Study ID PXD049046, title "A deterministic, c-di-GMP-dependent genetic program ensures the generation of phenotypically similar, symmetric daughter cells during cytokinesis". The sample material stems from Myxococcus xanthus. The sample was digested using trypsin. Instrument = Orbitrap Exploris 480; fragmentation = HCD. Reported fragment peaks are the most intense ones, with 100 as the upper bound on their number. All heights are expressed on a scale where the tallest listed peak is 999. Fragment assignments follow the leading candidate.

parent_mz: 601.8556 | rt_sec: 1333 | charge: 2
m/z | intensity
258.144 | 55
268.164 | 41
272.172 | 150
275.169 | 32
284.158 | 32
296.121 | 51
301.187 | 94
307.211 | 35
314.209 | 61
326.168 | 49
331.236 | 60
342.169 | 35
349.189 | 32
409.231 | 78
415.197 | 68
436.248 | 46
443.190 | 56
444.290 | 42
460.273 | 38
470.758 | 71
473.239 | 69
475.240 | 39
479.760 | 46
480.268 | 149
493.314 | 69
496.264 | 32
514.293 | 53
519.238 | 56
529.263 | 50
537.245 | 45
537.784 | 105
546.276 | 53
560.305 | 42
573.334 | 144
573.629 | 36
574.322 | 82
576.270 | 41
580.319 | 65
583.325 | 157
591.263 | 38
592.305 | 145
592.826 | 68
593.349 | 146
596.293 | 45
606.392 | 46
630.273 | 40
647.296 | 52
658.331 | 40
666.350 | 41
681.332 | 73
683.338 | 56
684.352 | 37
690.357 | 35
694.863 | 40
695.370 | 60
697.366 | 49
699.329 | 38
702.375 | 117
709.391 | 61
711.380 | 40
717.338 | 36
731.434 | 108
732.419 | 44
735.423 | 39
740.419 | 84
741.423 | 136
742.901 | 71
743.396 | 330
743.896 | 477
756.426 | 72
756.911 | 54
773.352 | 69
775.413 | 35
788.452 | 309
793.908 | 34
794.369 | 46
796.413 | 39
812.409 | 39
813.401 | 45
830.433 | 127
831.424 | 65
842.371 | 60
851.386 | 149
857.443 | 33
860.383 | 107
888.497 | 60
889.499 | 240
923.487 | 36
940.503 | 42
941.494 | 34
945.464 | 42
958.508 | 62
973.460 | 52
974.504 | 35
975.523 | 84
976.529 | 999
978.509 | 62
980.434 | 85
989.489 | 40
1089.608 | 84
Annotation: y3 331.236, y4 460.273, y7 731.434, y8 788.452, y9 889.499, y10 976.529, y11 1089.608, b3 314.209, y9-H2O++ 436.248, y10-H2O 958.508, y10-H2O++ 479.760, parent-NH3++ 593.349
Candidate: LLSTGGTLEALK
P(correct): 0.99
Mods: none; Precursor mass error: +4.0 ppm; Share of listed intensity explained: 27%; Protein match: Bifunctional purine biosynthesis protein PurH (purH, Q1D898); Precursor neutral mass: 1201.697 Da; Residues the ladder does not order: G6-L8, A10-K12